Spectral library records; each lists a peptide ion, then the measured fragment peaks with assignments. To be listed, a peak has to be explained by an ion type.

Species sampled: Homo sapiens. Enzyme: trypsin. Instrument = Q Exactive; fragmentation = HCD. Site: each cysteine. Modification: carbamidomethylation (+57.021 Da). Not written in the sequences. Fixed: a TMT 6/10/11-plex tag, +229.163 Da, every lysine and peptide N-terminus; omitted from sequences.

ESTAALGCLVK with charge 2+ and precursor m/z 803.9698
230.17 = 999 "intact tag", 376.28 = 394 "y1", 689.37 = 100 "b5", 618.33 = 84 "b4", 359.21 = 69 "b1", 547.29 = 45 "b3", 475.34 = 44 "y2", 1019.50 = 43 "b8", 331.22 = 41 "a1", 446.24 = 41 "b2",
600.33 = 33 "b4-H2O", 1231.65 = 33 "b10", 918.56 = 29 "y6", 989.58 = 27 "y7", 794.96 = 27 "prec-H2O^2", 1230.70 = 25 "y10-H2O", 1248.70 = 24 "y10", 519.30 = 24 "a3", 748.46 = 24 "y4", 588.43 = 23 "y3",
1132.57 = 21 "b9", 661.37 = 11 "a5"
Chance of being right: 99%

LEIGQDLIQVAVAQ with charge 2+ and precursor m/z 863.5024
885.49 = 999 "b6", 998.57 = 705 "b7", 1111.66 = 341 "b8", 230.17 = 307 "intact tag", 585.38 = 215 "b3", 147.08 = 179 "y1", 472.30 = 159 "b2", 101.07 = 156 "Q immonium", 218.11 = 156 "y2", 1239.73 = 138 "b9",
770.46 = 111 "b5", 242.15 = 105 "internal IQ", 343.26 = 79 "b1", 228.13 = 78 "internal QV", 171.11 = 76 "internal IG", 642.41 = 73 "b4", 200.14 = 70 "internal QV-CO", 299.17 = 65 "y3-H2O", 301.12 = 56 "internal GQD", 201.09 = 52 "y2-NH3",
201.12 = 49 "internal DL-CO", 143.12 = 40 "internal IG-CO", 102.06 = 39 "E immonium", 244.09 = 35 "internal QD", 186.09 = 31 "internal GQ", 315.26 = 17 "a1", 414.20 = 15 "internal IGQD", 1083.66 = 14 "a8", 270.18 = 13 "internal VAV", 229.12 = 13 "internal DL",
341.22 = 13 "internal IQV", 557.39 = 12 "a3"
Chance of being right: 99%